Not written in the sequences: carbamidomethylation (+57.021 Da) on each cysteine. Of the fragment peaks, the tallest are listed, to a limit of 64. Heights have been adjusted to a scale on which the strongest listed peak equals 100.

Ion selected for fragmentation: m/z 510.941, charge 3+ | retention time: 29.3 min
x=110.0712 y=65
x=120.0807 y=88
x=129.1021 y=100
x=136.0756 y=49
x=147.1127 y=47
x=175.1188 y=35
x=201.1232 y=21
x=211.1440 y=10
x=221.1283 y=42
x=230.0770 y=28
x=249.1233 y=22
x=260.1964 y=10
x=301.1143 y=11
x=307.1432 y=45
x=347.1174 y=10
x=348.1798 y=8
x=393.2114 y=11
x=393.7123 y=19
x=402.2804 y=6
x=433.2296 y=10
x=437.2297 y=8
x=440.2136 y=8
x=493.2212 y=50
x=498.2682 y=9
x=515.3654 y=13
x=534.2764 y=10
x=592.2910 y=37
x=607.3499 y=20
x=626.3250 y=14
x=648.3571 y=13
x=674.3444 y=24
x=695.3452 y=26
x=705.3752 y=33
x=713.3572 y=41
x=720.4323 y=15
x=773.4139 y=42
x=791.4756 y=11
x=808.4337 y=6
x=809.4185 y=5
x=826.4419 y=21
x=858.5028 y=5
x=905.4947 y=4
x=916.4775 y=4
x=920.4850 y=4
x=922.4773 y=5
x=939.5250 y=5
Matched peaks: y1 (147.1127); y2 (307.1432); y3 (493.2212); y4 (592.2910); y5 (705.3752); y7 (905.4947); b5 (498.2682); b6 (626.3250); b7 (713.3572); b8 (826.4419); b9 (939.5250); y1-H2O (129.1021); b7-H2O (695.3452); b7-H2O++ (348.1798); b8-H2O (808.4337); b8-NH3 (809.4185)
Leading candidate: KPNASQSLLVWCK
Confidence: very high, 99%
Modifications: only the fixed ones
Elemental formula: C68H111N19O19S
Calculated mass: 1529.8024 Da
Matched intensity: 42%
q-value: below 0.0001
Source protein: EH domain-binding protein 1 (EHBP1, Q8NDI1)
Position in protein: 442-454
Species: Homo sapiens
Order not fixed by the main ion series: K1-S5

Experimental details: Sample organism: Homo sapiens. The enzyme used for digestion was trypsin. Dissociation method: HCD.